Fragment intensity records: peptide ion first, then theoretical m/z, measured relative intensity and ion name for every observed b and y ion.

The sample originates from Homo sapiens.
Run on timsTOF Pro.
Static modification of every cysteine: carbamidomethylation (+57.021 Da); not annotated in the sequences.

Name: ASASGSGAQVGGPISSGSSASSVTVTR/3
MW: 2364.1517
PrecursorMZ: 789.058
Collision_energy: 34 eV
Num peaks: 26
276.167 184 y2
317.146 318 b4
375.235 379 y3
476.283 335 y4
569.789 428 y12(2+)
575.351 277 y5
589.258 495 b8
662.383 999 y6
717.316 306 b9
718.373 303 y15(2+)
749.415 224 y7
775.394 233 y17(2+)
816.385 358 b10
820.452 478 y8
824.929 137 y18(2+)
873.406 169 b11
888.958 146 y19(2+)
907.484 143 y9
924.477 198 y20(2+)
930.428 61 b12
1025.014 248 y23(2+)
1027.480 55 b13
1051.538 318 y11
1138.570 67 y12
1140.564 131 b14
1225.602 154 y13

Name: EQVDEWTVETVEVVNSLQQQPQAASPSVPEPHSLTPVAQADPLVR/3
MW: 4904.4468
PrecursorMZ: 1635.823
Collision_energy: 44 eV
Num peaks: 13
484.324 602 y4
583.830 580 y11(2+)
601.246 264 b5
869.484 257 y8
913.992 786 y17(2+)
987.442 132 b8
1055.568 999 y20(2+)
1099.084 500 y21(2+)
1116.484 367 b9
1170.121 500 y23(2+)
1282.677 639 y25(2+)
1531.307 375 y29(2+)
1544.712 220 b13

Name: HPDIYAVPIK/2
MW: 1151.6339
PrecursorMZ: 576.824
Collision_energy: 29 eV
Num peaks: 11
260.197 314 y2
357.250 478 y3
626.293 261 b5
690.419 333 y6
697.330 999 b6
796.399 430 b7
803.503 188 y7
893.452 309 b8
918.529 43 y8
1006.536 309 b9
1015.582 236 y9

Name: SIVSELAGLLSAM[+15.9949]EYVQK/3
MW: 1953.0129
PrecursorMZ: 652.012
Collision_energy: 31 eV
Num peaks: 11
374.240 229 y3
537.303 60 y4
663.342 999 y12(2+)
666.346 626 y5
757.409 470 b8
813.381 590 y6
870.493 505 b9
884.418 668 y7
971.450 337 y8
983.577 523 b10
1084.534 397 y9

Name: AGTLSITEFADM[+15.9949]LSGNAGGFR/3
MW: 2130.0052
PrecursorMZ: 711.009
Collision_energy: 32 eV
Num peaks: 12
343.198 934 b4
430.230 821 b5
436.230 579 y4
507.267 644 y5
543.314 961 b6
621.310 924 y6
644.361 261 b7
678.332 467 y7
765.364 999 y8
773.404 103 b8
851.399 588 y16(2+)
878.448 663 y9

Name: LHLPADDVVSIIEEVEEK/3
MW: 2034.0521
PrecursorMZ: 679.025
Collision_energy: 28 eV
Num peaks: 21
364.234 755 b3
405.198 645 y3
431.227 999 b8(2+)
438.221 574 y7(2+)
480.761 535 b9(2+)
504.266 409 y4
524.277 928 b10(2+)
532.324 598 b5
580.819 928 b11(2+)
587.814 582 y10(2+)
633.309 480 y5
647.351 700 b6
762.352 897 y6
762.378 739 b7
861.446 818 b8
875.436 511 y7
960.515 716 b9
961.491 322 y17(2+)
988.520 708 y8
1047.547 433 b10
1075.552 983 y9

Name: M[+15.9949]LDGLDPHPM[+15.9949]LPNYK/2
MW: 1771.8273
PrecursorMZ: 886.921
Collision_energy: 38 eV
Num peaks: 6
261.127 741 b2
376.154 999 b3
521.272 924 y4
546.259 633 b5
661.286 391 b6
895.398 782 b8

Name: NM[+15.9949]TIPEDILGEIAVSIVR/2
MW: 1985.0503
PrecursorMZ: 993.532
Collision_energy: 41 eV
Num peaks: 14
262.086 191 b2
363.133 387 b3
387.271 279 y3
474.303 562 y4
476.217 999 b4
573.372 258 y5
644.409 237 y6
757.493 204 y7
817.340 221 b7
886.536 233 y8
930.424 404 b8
943.557 179 y9
1056.641 325 y10
1510.848 320 y14

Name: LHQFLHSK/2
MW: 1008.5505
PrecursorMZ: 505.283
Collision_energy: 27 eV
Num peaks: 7
234.145 726 y2
251.150 999 b2
371.204 471 y3
639.361 776 b5
759.415 595 y6
863.452 776 b7
896.474 982 y7

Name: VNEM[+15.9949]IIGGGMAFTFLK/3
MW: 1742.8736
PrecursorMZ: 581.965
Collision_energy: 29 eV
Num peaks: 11
490.197 311 b4
508.313 252 y4
603.281 248 b5
655.381 366 y5
716.365 177 b6
726.419 999 y6
857.459 279 y7
887.429 240 b9
914.480 216 y8
971.502 287 y9
1028.523 165 y10